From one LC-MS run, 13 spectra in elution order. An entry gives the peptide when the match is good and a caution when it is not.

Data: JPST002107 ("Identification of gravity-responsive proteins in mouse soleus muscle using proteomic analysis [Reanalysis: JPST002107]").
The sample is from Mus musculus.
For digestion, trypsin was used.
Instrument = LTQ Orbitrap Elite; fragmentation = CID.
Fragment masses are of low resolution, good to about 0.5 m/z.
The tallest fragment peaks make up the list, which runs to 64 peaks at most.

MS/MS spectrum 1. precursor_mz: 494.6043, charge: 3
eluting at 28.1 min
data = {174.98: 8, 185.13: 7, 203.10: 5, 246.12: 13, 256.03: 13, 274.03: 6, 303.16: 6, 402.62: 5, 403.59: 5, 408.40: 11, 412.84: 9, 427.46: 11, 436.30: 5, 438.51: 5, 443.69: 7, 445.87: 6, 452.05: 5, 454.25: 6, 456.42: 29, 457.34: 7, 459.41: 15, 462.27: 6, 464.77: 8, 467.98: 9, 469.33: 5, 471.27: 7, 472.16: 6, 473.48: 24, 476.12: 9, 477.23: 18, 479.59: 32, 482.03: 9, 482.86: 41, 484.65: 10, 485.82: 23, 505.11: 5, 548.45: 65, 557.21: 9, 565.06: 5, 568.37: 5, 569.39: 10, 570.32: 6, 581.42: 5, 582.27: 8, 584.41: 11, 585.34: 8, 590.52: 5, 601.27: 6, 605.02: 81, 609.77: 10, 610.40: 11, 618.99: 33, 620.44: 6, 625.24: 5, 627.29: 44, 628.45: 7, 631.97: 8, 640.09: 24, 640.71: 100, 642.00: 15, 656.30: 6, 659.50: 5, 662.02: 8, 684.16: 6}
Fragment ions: none
Candidate peptides: no peptide assigned

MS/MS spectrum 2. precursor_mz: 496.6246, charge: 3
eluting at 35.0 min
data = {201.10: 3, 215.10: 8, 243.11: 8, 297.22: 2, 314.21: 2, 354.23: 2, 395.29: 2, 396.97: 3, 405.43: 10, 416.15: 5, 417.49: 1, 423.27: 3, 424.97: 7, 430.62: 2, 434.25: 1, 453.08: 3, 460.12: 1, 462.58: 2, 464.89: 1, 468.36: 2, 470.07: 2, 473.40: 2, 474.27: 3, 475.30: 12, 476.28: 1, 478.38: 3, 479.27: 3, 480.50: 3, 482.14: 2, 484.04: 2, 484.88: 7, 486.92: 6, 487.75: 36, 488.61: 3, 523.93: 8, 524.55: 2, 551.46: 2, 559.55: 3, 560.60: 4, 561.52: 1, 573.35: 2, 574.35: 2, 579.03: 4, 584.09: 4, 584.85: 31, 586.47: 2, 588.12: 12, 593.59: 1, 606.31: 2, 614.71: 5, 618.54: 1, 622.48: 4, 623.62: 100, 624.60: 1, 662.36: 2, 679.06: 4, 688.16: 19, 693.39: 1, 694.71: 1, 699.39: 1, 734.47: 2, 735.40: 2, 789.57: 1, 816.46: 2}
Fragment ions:
- 623.62: y10²⁺
- 688.16: y11²⁺
- 405.43: y6²⁺
Candidate peptides:
* LKQDPPIIH[Carbamidomethyl]ELK: 0.25
* LKQDPPIIHE[Carbamidomethyl]LK: 0.10
The doubt is over which residue is modified.

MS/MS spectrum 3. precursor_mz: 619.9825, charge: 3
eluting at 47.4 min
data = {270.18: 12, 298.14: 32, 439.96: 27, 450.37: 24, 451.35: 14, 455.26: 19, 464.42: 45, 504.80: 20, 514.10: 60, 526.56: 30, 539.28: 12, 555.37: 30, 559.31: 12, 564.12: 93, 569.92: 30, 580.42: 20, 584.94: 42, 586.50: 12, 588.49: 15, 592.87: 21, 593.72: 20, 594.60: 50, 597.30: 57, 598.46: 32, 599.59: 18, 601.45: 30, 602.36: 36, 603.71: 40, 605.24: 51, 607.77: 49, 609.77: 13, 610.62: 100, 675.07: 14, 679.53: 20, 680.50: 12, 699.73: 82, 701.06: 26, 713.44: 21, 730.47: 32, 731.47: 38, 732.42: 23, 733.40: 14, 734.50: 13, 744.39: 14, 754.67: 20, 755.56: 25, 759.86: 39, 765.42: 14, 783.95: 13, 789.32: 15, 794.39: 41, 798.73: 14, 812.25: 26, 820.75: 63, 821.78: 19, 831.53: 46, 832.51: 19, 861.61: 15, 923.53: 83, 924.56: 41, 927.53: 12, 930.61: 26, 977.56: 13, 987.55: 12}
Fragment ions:
- 564.12: y10²⁺
- 514.10: b9²⁺
- 831.53: y7
- 464.42: b8²⁺
- 731.47: b6
- 730.47: y6
- 930.61: y8
- 732.42: b6 M+1
- 713.44: b6-H2O or y6-NH3
- 832.51: y7 M+1
- 455.26: b8-H2O²⁺ or a4
- 927.53: b8
Candidate peptides:
* HKGC[Carbamidomethyl]FTPVVTDPITER picked at isotope +1: 0.30

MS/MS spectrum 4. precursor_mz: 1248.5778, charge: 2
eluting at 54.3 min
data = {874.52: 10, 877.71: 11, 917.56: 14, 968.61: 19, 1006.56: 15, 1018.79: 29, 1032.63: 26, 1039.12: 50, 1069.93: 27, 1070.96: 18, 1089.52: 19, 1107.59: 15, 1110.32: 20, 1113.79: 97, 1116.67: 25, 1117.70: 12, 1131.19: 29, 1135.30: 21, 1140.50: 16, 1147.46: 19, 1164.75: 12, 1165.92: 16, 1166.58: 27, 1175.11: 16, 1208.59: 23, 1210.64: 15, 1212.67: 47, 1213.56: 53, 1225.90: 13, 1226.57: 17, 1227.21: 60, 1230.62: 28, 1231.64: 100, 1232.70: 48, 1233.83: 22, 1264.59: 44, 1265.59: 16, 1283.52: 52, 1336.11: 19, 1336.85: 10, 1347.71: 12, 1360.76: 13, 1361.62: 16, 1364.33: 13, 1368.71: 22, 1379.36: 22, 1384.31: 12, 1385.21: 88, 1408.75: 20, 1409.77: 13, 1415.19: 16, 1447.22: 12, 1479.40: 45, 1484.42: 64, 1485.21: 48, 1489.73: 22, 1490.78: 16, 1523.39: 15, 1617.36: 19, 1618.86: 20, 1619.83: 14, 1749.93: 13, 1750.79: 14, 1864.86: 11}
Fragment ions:
- 1231.64: b10
- 1213.56: b10-H2O
- 1232.70: b10 M+1
- 1264.59: y11
- 1116.67: b9
- 1489.73: b12
- 1618.86: b13
- 1490.78: b12 M+1
- 1265.59: y11 M+1
- 1361.62: y12-H2O
- 1006.56: y9
- 1750.79: b14 M+1
- 1619.83: b13 M+1
- 1360.76: b11
- 1749.93: b14
- 1117.70: b9 M+1
- 874.52: b7
Candidate peptides:
* VKEMTERLEDEEEMNAELTAK picked at isotope +1: 0.20
* VKEMTER[Deamidated]LEDEEEMNAELTAK: 0.10
Deamidation and a 13C precursor both add about 1 Da.

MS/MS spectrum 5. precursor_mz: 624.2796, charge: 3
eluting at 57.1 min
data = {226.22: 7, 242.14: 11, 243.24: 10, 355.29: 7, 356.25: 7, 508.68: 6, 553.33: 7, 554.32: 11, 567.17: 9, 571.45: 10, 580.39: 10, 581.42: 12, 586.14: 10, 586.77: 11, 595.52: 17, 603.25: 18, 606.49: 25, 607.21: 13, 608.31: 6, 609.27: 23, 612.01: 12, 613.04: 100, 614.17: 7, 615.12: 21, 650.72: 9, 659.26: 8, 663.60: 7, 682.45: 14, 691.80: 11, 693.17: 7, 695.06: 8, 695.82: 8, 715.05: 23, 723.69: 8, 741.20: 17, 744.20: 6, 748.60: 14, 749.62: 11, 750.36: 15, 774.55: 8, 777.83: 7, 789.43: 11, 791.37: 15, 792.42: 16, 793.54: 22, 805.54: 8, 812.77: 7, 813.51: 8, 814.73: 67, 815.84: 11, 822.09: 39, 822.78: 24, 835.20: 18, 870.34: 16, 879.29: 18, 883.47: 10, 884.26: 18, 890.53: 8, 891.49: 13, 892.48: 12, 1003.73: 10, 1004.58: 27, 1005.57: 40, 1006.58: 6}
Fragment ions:
- 835.20: y12²⁺
- 741.20: b11²⁺
- 595.52: b9²⁺ or y13³⁺
- 682.45: y5
- 554.32: y4
- 659.26: b10²⁺
- 805.54: b12²⁺
Candidate peptides:
* SDK[Carbamidomethyl]YTFENFQYESR: 0.20
* [Carbamidomethyl]-SDKYTFENFQYESR: 0.10
* SDKYTFE[Carbamidomethyl]NFQYESR: 0.05
The doubt is over which residue is modified.

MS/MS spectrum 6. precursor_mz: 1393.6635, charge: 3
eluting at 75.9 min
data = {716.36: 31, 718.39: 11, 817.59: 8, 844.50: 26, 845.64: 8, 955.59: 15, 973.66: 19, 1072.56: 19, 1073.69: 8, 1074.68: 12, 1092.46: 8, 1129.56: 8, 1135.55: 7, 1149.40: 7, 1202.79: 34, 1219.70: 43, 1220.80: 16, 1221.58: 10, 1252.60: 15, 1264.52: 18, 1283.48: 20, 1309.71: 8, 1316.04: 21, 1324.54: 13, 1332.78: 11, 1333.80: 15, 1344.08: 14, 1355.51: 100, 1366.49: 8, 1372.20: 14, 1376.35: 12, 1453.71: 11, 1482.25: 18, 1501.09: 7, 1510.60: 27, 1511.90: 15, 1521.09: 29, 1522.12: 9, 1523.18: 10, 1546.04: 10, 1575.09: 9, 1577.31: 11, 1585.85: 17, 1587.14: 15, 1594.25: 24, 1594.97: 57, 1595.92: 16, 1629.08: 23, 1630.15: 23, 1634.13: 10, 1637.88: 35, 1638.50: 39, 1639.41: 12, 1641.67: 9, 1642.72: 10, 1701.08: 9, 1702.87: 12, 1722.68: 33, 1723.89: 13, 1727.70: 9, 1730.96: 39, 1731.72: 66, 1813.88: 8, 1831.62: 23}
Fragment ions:
- 1355.51: y38³⁺
- 1731.72: y33²⁺
- 1594.97: y30²⁺
- 1219.70: y11
- 1638.50: y31²⁺
- 1202.79: y22²⁺
- 716.36: y7
- 1521.09: y14
- 1510.60: y28²⁺
- 844.50: y8
- 1831.62: y35²⁺
- 1072.56: y10
- 973.66: y9
- 1482.25: y27²⁺
- 1220.80: y11 M+1
- 955.59: y9-H2O
- 1324.54: y24²⁺
- 1702.87: y32²⁺
- 1074.68: y20²⁺
- 1453.71: y26²⁺
- 718.39: b6
- 1332.78: y12
- 1634.13: y15
- 1642.72: b16-H2O
- 1522.12: y14 M+1
- 845.64: y8 M+1
- 817.59: y15²⁺
- 1135.55: y32³⁺
Candidate peptides:
* DSEWSLGESPAGGEEQ[Deamidated]DKQNANSQLSTLFVEKPQTGSVK: 0.25
* DSEWSLGESPAGGEEQDKQ[Deamidated]NANSQLSTLFVEKPQTGSVK: 0.20
* DSEWSLGESPAGGEEQDKQN[Deamidated]ANSQLSTLFVEKPQTGSVK: 0.20
* DSEWSLGESPAGGEEQDKQNAN[Deamidated]SQLSTLFVEKPQTGSVK: 0.15
The doubt is over which residue is modified.

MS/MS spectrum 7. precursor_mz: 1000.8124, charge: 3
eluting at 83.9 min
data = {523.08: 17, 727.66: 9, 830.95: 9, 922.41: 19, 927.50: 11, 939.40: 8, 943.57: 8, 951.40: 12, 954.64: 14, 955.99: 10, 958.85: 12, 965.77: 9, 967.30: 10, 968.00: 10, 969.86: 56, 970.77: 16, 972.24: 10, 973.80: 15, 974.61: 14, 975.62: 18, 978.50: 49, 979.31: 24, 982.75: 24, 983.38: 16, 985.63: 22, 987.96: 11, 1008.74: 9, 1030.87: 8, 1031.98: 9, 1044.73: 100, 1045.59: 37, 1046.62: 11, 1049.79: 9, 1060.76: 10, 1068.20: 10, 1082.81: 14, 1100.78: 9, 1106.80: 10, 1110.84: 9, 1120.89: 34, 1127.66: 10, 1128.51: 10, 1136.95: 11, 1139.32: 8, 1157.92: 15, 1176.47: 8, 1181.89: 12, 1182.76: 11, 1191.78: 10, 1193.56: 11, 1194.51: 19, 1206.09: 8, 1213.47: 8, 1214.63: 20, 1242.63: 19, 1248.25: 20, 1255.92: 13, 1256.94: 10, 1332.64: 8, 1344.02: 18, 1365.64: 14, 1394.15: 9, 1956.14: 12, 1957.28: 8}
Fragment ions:
- 1044.73: y9
- 969.86: b20-H2O²⁺
- 978.50: b20²⁺
- 1045.59: y9 M+1
- 1214.63: b13
- 523.08: y9²⁺
- 1157.92: y10
- 1956.14: b20
- 951.40: y17²⁺
- 927.50: b10
- 1193.56: b24²⁺
- 727.66: y6
- 1957.28: b20 M+1
Candidate peptides:
* NAEKAGAGEVN[Deamidated]GDVGDEDLLPGYLNDIPR picked at isotope +1: 0.65

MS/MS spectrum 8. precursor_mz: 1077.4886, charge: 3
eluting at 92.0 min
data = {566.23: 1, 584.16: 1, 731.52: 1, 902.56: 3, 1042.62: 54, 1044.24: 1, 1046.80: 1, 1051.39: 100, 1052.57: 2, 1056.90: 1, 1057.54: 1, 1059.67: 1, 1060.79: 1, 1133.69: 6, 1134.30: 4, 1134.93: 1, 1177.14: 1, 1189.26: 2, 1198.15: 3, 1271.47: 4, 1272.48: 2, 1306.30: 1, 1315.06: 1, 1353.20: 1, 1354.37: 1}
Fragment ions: none
Candidate peptides: no reliable match

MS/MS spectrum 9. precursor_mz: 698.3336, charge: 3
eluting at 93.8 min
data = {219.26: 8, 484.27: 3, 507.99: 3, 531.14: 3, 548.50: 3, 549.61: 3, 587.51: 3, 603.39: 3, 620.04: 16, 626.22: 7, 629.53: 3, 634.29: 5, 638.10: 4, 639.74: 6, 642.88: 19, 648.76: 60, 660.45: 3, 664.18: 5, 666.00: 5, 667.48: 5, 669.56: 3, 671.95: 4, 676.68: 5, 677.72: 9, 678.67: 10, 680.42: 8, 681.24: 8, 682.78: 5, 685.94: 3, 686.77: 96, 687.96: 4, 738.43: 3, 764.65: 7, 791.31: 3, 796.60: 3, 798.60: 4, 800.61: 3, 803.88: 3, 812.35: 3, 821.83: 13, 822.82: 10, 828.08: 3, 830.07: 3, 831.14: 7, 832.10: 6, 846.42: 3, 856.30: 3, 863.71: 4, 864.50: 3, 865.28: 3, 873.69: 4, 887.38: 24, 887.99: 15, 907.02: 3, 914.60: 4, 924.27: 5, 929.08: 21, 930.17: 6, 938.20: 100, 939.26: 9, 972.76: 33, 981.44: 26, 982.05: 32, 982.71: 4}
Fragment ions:
- 938.20: b16²⁺
- 972.76: b17-H2O²⁺
- 981.44: b17²⁺
- 887.38: b15²⁺
- 929.08: b16-H2O²⁺
- 821.83: b14²⁺
- 680.42: y6
- 219.26: y2
- 764.65: b13²⁺
- 603.39: b5-NH3
Candidate peptides:
* [Carbamidomethyl]-YKAISDELDHALNDMTSI: 0.15
* YKAISDELDH[Carbamidomethyl]ALNDMTSI: 0.10
The doubt is over which residue is modified.

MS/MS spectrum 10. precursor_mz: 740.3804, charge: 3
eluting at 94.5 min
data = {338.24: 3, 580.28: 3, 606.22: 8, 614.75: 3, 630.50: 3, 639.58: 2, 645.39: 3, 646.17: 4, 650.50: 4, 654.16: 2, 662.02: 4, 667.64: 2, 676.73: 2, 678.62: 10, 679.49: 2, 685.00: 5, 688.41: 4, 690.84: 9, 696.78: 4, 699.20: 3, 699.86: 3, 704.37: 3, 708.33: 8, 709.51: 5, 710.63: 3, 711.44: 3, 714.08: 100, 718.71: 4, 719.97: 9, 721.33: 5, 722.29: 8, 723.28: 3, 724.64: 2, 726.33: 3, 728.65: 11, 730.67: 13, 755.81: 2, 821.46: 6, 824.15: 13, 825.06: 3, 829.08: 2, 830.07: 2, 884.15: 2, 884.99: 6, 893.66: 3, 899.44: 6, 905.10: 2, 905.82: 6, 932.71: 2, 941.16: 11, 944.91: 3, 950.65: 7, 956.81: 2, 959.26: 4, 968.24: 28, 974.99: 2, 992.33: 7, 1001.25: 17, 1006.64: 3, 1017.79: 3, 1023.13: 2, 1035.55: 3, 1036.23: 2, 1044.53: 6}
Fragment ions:
- 968.24: y15²⁺
- 941.16: b16²⁺
- 708.33: y5
- 821.46: y6
- 338.24: y2
- 711.44: b7
- 580.28: y4
Candidate peptides:
* LAVPDSKC[Carbamidomethyl]VYTYIQELYR picked at isotope +1: 0.75

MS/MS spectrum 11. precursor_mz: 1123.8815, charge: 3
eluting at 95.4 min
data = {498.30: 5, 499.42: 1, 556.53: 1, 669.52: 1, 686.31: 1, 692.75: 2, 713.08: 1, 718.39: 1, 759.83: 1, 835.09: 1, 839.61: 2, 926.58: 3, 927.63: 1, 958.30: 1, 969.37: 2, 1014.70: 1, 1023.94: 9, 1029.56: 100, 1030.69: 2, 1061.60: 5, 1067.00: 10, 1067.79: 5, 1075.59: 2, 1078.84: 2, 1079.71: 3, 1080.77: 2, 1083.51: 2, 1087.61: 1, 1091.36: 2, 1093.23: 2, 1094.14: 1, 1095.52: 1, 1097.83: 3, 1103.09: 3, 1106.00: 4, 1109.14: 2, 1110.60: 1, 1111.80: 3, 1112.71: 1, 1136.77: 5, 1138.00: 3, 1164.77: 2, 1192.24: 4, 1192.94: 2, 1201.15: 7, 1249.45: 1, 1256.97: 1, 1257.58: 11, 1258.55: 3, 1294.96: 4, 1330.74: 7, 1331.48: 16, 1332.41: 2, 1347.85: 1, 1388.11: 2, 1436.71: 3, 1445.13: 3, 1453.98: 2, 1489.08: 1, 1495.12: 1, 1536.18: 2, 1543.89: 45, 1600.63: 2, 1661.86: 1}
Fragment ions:
- 1543.89: y27²⁺
- 1331.48: y23²⁺
- 1023.94: y27-H2O³⁺ or y27-NH3³⁺
- 1201.15: y21²⁺
- 1136.77: y20²⁺
- 498.30: y4
- 1192.24: y21-H2O²⁺
- 926.58: y8
- 1436.71: b26²⁺
- 1111.80: y10
- 1445.13: y25²⁺
- 1388.11: y24²⁺
- 1600.63: y28²⁺
- 927.63: y8 M+1
- 499.42: y4 M+1
- 1112.71: y10 M+1
Candidate peptides:
* GIIPTNLFLQ[Deamidated]DEDEDEDELAGKSPEDLPLR: 0.80
* GIIPTN[Deamidated]LFLQDEDEDEDELAGKSPEDLPLR: 0.05
The doubt is over which residue is modified.

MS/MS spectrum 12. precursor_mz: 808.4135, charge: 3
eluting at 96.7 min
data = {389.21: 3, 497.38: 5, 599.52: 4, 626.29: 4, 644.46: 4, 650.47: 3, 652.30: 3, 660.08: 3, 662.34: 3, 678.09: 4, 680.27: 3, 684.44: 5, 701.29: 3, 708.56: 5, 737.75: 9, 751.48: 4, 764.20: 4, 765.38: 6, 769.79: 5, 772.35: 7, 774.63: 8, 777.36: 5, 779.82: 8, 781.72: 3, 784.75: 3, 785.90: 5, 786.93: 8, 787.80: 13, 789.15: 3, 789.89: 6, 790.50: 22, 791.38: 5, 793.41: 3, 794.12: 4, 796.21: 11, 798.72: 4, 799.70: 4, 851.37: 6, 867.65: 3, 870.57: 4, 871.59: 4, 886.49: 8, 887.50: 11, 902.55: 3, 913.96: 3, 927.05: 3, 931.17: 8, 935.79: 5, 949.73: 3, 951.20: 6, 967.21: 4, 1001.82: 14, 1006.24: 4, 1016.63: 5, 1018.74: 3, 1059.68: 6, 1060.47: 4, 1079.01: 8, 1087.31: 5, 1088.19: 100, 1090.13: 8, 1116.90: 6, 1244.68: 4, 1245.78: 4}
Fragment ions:
- 1088.19: b20²⁺
- 1001.82: y18²⁺
- 737.75: y13²⁺
- 886.49: y16²⁺
- 774.63: y21³⁺
- 786.93: y14²⁺
- 951.20: y17²⁺
Candidate peptides:
* TFGDTEAQVGDVLRLEC[Carbamidomethyl]VLATK picked at isotope +1: 0.75

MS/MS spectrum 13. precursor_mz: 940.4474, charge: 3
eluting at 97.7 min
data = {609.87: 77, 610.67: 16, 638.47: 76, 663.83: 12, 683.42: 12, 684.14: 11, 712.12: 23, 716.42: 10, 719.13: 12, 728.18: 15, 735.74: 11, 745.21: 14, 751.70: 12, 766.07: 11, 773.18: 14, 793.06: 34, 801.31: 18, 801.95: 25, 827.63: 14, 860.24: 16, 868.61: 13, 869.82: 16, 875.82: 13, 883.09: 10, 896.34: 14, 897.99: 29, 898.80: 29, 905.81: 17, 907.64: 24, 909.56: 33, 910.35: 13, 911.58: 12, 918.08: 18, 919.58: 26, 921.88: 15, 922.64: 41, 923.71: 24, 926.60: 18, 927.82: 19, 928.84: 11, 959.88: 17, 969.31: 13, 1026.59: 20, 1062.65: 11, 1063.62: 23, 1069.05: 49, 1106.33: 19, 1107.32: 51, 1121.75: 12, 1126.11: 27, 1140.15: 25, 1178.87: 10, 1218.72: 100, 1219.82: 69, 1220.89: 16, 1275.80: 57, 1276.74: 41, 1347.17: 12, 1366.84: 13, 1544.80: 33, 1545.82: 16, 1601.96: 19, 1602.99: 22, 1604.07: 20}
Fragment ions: none
Candidate peptides: not identified